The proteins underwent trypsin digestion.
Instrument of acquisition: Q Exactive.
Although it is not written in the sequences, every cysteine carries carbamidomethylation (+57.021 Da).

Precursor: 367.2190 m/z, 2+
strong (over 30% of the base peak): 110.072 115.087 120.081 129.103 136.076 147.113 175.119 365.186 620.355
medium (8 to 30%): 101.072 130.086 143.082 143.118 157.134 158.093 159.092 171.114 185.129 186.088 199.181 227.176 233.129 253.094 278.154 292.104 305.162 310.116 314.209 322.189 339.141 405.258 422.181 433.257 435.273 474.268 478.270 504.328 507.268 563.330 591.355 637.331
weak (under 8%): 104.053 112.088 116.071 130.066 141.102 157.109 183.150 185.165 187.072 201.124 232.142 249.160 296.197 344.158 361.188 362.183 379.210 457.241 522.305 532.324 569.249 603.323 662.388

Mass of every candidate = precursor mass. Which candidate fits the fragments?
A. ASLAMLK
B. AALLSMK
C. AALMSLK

The answer is B. Number of matched b and y ions: 2 for A, 7 for B and 5 for C.

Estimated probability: 99%
Explained peaks: y1 = 147.113 | y2 = 278.154 | y3 = 365.186 | y4 = 478.270 | y5 = 591.355 | y6 = 662.388 | b2 = 143.082 | y1-H2O = 129.103 | y1-NH3 = 130.086 | a2 = 115.087 | int LLS-H2O = 296.197 | int LLS = 314.209 | immonium M = 104.053